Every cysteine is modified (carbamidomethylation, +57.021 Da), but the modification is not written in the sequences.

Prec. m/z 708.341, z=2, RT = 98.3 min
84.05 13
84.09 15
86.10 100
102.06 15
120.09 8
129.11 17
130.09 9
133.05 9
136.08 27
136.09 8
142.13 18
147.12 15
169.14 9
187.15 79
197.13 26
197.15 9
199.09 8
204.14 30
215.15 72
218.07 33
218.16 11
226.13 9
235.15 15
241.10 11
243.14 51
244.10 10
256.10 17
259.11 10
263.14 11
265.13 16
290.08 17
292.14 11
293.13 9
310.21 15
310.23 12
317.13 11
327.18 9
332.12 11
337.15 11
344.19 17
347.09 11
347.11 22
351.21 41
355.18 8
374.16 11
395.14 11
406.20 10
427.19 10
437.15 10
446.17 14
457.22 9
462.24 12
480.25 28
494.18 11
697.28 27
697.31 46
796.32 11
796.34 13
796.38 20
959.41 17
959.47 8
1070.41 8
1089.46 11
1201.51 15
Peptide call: ITLEYVGCEFGK [secure]
Theoretical neutral mass: 1414.6803 Da
Share of listed intensity explained: 43%
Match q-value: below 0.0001
From protein: Multifunctional fusion protein (rpoB, A0A387K1F2)
Taxon: Helicobacter pylori
Observed mass: 1414.667 Da
Annotation: 204.14 y2 +GK; 351.21 y3 +F; 480.25 y4 +E; 697.31 y6 +GC; 796.38 y7 +V; 959.41 y8 +Y; 1201.51 y10 +LE; 215.15 b2 +IT; 130.09 y1-NH3; 462.24 y4-H2O; 197.13 b2-H2O; 310.21 b3-H2O; 187.15 a2; 317.13 int VGC; 344.19 int TLE; 347.11 int GCE; 406.20 int LEY; 437.15 int CEF; 446.17 int VGCE; 494.18 int GCEF

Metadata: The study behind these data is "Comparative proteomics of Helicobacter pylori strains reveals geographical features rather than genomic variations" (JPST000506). Sample conditions: organism: Helicobacter pylori. The digest was prepared with trypsin.